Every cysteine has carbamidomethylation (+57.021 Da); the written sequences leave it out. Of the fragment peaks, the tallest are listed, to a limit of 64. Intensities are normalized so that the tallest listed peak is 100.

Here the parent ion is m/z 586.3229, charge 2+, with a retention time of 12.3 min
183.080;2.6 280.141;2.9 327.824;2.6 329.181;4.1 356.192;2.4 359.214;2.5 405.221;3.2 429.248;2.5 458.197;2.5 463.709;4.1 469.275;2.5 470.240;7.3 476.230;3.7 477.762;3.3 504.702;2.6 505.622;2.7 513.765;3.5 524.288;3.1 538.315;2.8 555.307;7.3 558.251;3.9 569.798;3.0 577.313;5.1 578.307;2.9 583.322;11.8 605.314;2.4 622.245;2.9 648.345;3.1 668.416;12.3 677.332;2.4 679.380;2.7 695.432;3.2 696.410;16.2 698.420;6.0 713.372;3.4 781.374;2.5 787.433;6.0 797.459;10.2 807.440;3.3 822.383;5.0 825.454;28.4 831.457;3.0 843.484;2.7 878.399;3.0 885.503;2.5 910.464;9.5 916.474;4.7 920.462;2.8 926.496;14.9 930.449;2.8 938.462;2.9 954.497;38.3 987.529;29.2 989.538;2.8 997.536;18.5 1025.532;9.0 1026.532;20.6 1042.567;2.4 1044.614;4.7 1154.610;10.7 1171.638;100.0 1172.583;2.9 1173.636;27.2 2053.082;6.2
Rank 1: RANQLIEEAK 0.99
Modifications: none; Formula: C49H86N16O17; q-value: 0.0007; Residues whose order the peaks leave open: R1-Q4
Peak labels: 329.181 = y3-H2O, 356.192 = int NQL, 469.275 = int NQLI, 470.240 = b4, 476.230 = y4, 477.762 = b8++, 577.313 = parent-H2O++, 583.322 = b5, 668.416 = a6, 679.380 = b6-NH3, 696.410 = b6, 797.459 = a7, 807.440 = b7-H2O, 825.454 = b7, 926.496 = y8-H2O, 954.497 = b8, 997.536 = y9-H2O, 1025.532 = b9, 1171.638 = parent

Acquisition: Proteins were digested with trypsin. The data come from timsTOF Pro.